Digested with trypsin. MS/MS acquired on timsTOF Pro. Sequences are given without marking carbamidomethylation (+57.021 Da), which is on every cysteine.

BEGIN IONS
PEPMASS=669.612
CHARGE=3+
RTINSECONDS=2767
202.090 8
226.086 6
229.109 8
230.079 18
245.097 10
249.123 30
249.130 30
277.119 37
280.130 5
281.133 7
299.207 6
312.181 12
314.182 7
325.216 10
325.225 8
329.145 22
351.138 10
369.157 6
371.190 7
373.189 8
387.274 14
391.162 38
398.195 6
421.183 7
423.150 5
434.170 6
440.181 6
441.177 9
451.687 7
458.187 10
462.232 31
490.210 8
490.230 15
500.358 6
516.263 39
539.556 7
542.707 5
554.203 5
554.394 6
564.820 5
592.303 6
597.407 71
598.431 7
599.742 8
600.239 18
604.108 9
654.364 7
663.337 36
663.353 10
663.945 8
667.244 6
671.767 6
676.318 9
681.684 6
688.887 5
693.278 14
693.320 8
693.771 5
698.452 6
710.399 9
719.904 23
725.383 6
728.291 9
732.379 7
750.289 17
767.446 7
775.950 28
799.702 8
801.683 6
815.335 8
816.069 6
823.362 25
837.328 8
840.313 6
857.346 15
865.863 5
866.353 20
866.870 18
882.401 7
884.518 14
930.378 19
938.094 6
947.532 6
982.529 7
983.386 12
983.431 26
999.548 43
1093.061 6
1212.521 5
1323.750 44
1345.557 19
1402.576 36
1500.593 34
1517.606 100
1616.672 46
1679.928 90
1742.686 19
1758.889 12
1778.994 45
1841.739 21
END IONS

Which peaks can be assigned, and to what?
a2 at 249.123; b2 at 277.119; y2 at 312.181; int. NVN[+0.9840] at 329.145; b3 at 391.162; int. ENVN[+0.9840] at 458.187; a4 at 462.232; b4 at 490.230; y4 at 516.263; y9^2 at 599.742; y5 at 663.337; precursor-17^3 at 663.945; y11-17^2 at 693.278; y6 at 823.362; y14-17^2 at 857.346; y14^2 at 865.863; y15^2 at 930.378; y10 at 1345.557; y11 at 1402.576; y12-17 at 1500.593; y12 at 1517.606; y13 at 1616.672; y15-18 at 1841.739

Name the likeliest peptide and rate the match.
{"FENVN[+0.9840]GFTNCCFGFHR": "95%"}

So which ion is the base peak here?
What appears at m/z 1517.606 is y12, namely the last 12 residues (NGFTNCCFGFHR), charge 1+.